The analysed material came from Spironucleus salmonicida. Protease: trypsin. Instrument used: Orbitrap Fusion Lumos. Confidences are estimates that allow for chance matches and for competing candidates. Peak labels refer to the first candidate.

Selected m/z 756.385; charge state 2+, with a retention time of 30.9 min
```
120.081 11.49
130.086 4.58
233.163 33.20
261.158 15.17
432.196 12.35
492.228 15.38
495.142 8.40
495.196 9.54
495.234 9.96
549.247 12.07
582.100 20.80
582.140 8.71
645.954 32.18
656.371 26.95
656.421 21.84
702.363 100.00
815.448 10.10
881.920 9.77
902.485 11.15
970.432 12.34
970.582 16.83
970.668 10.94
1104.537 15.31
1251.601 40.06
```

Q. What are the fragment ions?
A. {"y4": 492.228, "y6": 702.363, "y7": 815.448, "y8": 902.485, "y10": 1104.537, "y11": 1251.601, "b2": 261.158, "y1-NH3": 130.086, "a2": 233.163, "imm F": 120.081}

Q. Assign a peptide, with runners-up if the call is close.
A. LFFSDSIPISEEK (0.99)

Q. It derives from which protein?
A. ribose-phosphate diphosphokinase (SS50377_16829, V6LFY1), residues 289 to 301.

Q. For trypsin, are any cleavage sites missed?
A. Zero missed sites.